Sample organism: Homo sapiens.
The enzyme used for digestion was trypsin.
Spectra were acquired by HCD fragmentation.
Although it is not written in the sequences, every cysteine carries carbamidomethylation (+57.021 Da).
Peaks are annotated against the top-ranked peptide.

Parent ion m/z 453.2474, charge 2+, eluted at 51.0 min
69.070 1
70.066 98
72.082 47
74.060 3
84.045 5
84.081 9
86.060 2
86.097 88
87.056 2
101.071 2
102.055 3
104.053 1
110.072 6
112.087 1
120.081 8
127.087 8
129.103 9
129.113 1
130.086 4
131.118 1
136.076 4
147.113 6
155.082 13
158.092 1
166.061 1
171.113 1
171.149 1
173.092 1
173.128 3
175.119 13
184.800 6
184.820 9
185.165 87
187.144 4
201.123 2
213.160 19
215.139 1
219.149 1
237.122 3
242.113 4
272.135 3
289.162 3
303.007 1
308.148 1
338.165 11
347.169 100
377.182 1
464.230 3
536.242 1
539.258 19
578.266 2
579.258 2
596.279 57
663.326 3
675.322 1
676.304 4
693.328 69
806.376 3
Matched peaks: 347.169 y6++; 70.066 Imm-P; 86.097 Imm-L/I; 185.165 a2; 693.328 y6; 596.279 y5; 72.082 Imm-V; 213.160 b2; 539.258 y4; 155.082 internal-PG; 175.119 y1; 338.165 y6-H2O++; 127.087 internal-PG-CO; 676.304 y6-NH3; 242.113 internal-PGS; 136.076 Imm-Y; 272.135 y2-NH3; 289.162 y2; 579.258 y5-NH3; 87.056 Imm-N; 578.266 y5-H2O; 129.113 Imm-R; 675.322 y6-H2O; 112.087 Imm-R-NH3; 158.092 y1-NH3
Candidate sequences: {"VIPGSYNR": 0.98}
Modifications: none; Formula: C40H64N12O12; Mass error: +4.0 ppm; Protein: Matrix-remodeling-associated protein 5 (MXRA5, Q9NR99)